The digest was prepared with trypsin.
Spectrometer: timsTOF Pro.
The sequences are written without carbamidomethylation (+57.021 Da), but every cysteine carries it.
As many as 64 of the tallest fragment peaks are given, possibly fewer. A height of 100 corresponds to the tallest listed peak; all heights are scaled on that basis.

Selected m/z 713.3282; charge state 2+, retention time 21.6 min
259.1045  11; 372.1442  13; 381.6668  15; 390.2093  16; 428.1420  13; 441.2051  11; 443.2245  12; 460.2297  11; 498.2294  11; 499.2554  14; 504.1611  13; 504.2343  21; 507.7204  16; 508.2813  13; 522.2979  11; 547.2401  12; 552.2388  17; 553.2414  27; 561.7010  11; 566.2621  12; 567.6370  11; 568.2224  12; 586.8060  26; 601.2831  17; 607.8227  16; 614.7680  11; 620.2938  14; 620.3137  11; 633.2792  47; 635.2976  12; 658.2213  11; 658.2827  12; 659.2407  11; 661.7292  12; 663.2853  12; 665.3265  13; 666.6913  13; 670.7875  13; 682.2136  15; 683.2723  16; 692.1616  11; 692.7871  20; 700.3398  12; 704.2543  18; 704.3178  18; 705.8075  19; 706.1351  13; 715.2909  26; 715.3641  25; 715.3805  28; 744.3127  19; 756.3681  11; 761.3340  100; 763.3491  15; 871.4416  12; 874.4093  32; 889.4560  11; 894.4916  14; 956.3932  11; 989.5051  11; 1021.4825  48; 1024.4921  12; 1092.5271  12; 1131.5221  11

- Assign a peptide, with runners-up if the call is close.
  FEQFIQENDQK (prob. 99%)

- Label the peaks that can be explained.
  [(504.2343, "y4"), (633.2792, "y5"), (761.3340, "y6"), (874.4093, "y7"), (1021.4825, "y8"), (552.2388, "b4"), (665.3265, "b5"), (744.3127, "y6-NH3"), (1131.5221, "y9-H2O"), (566.2621, "y9-H2O^2"), (259.1045, "b2-H2O"), (704.3178, "precursor-H2O^2"), (372.1442, "internal QEN")]

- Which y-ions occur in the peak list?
  y4, y5, y6, y7 and y8.

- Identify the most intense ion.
  m/z 761.3340 is due to y6, that is, the last 6 residues (QENDQK), charge 1+.

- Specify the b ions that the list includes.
  b4 and b5.